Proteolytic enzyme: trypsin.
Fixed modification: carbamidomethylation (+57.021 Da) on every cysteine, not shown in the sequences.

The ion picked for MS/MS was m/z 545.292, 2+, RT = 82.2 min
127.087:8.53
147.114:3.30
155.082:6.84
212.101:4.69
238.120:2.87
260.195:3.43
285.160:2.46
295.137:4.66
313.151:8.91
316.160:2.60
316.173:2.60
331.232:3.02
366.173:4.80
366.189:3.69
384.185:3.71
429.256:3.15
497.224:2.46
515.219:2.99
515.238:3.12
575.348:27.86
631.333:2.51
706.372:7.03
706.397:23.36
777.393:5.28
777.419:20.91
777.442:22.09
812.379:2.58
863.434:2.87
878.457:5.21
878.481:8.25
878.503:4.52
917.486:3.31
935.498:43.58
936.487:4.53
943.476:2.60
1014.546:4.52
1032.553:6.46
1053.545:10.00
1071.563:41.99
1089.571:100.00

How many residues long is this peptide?
11 residues.

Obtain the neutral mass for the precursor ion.
The expression (m/z − 1.00728) × 2 evaluates to 1088.569 Da.

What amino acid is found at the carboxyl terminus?
K (lysine).

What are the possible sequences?
#1 GPGTAMPFALK, probability 99%

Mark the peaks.
  127.087 a2
  147.114 y1
  155.082 b2
  212.101 b3
  260.195 y2
  295.137 b4-H2O
  313.151 b4
  331.232 y3
  366.173 b5-H2O
  384.185 b5
  497.224 b6-H2O
  515.238 b6
  575.348 y5
  706.397 y6
  777.442 y7
  812.379 b9-H2O
  878.481 y8
  917.486 y9-H2O
  935.498 y9
  943.476 b10
  1014.546 y10-H2O
  1032.553 y10
  1089.571 p

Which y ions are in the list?
y1, y2, y3, y5, y6, y7, y8, y9 and y10.